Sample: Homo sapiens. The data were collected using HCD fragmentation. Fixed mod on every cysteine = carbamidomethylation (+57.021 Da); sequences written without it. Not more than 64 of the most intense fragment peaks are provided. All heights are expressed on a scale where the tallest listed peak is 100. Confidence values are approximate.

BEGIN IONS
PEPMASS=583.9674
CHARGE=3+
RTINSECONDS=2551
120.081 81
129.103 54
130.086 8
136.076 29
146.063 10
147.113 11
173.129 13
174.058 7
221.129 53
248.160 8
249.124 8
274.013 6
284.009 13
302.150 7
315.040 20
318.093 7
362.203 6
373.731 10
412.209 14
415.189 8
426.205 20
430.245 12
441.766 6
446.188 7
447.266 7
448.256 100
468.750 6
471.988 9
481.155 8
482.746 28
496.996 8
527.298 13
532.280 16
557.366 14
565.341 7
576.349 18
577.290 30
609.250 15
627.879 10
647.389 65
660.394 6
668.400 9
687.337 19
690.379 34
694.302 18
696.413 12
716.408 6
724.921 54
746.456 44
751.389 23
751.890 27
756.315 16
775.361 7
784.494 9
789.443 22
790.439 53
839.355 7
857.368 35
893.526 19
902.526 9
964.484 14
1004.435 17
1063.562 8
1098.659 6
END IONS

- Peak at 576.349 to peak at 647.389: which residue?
  With a residue mass of 71.037, alanine (A) matches the gap of 71.040.

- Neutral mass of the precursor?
  Taking the proton mass 1.00728 off the m/z and then multiplying by 3 gives 1748.880 Da.

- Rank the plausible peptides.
  1. TFKSDDYFVAKPGFK: 0.99

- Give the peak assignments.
  147.113 → y1
448.256 → y4
576.349 → y5
647.389 → y6
746.456 → y7
373.731 → y7^2
893.526 → y8
447.266 → y8^2
687.337 → y12^2
751.389 → y13^2
249.124 → b2
694.302 → b6
857.368 → b7
1004.435 → b8
129.103 → y1-H2O
130.086 → y1-NH3
430.245 → y4-H2O
839.355 → b7-H2O
221.129 → a2
302.150 → int(PGF)
318.093 → int(SDD)
446.188 → int(KSDD)
481.155 → int(SDDY)
120.081 → imm(F)
136.076 → imm(Y)
751.890 → y13^2 iso1

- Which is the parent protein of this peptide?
  Platelet-derived growth factor D (PDGFD, Q9GZP0), residues 150 to 164.